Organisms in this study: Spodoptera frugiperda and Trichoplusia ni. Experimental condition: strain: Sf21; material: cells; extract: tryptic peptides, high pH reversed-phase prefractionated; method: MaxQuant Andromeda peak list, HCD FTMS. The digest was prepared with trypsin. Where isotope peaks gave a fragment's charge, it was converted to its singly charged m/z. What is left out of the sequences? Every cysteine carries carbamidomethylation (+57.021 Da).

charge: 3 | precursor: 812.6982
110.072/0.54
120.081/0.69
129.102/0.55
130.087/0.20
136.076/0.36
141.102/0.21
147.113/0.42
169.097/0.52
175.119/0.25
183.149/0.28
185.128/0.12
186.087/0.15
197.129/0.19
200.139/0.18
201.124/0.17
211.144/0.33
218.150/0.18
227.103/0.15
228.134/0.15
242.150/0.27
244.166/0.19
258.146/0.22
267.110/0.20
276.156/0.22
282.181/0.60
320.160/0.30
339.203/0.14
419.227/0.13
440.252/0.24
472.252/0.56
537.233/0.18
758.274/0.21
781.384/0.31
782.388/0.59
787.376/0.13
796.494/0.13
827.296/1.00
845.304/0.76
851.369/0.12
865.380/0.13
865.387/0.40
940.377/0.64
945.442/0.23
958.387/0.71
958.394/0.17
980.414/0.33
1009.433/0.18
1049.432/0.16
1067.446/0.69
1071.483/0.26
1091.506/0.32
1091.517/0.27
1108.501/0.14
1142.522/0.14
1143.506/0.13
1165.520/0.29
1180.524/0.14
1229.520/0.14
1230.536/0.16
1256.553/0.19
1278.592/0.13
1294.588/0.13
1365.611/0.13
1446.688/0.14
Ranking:
#1 HEDDFNSLLANLSN[+0.9840]GSSKDDEK: 99%
Modified residues: deamidation on N14 | Monoisotopic mass: 2435.0725 Da | Precursor mass error: +0.1 ppm | Matched intensity: 53% | Bond coverage: 12 of 21 | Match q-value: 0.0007 | Measured neutral mass: 2435.073 Da | Residues whose order the peaks leave open: H1-E2, D3-N6, G15-D20
Matched peaks: 110.072 Imm-H, 120.081 Imm-F, 129.102 y1-H2O, 130.087 y1-NH3, 147.113 y1, 185.128 internal-LA, 186.087 internal-AN, 200.139 internal-NL-CO, 201.124 internal-SL, 228.134 internal-NL, 258.146 y2-H2O, 267.110 b2, 276.156 y2, 758.274 b6, 787.376 y15-H2O++, 827.296 b7-H2O, 845.304 b7, 865.387 y8, 940.377 b8-H2O, 958.387 b8, 980.414 y9, 1049.432 y10-H2O, 1067.446 y10, 1071.483 b9, 1142.522 b10, 1180.524 y11, 1256.553 b11, 1294.588 y12, 1365.611 y13